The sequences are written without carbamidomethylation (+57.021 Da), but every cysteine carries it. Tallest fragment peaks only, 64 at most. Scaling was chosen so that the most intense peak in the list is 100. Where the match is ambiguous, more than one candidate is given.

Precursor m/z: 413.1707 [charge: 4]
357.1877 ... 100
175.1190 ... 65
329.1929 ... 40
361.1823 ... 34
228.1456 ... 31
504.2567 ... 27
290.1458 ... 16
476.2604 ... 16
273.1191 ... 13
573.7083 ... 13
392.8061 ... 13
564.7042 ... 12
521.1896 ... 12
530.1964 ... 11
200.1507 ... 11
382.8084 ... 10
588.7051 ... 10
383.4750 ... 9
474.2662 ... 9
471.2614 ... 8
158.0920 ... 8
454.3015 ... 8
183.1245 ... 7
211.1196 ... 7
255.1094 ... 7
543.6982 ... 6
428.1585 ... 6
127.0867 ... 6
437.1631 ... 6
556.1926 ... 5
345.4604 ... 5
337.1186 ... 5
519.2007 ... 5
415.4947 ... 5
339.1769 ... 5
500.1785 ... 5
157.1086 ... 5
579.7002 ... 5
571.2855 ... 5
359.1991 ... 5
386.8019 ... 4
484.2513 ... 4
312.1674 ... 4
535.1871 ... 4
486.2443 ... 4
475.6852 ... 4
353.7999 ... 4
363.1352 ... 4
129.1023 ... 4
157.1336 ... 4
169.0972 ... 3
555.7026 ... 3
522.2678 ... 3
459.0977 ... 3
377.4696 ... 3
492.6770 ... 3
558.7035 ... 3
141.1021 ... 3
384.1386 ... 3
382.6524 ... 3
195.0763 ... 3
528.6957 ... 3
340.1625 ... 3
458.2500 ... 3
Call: RAEFSGECSNLADR with a calcium ion in place of two protons (+37.947 Da); the site is not settled
P(correct): 90%
Not ruled out: none
Protein: Beta-crystallin B1 (CRYBB1, P53674)
Fragment assignments:
mz,ion
357.1877,b3
175.1190,y1
329.1929,a3
361.1823,y3
228.1456,b2
504.2567,b4
290.1458,y2
476.2604,a4
273.1191,y2-NH3
573.7083,y10++
564.7042,y10-H2O++
521.1896,y9-H2O++
530.1964,y9++
200.1507,a2
588.7051,b10++
474.2662,y4
158.0920,y1-NH3
211.1196,b2-NH3
339.1769,b3-H2O
157.1086,y1-H2O
579.7002,b10-H2O++
571.2855,y5-NH3
486.2443,b4-H2O
492.6770,y8-H2O++
340.1625,b3-NH3

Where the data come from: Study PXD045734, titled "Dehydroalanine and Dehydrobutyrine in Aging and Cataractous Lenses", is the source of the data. The sample was taken from Homo sapiens. Recorded for this sample: material: lens fiber cells; extract: urea-insoluble fraction. Proteins were proteolysed with trypsin. The measurements used Q Exactive as the mass spectrometer and HCD for fragmentation.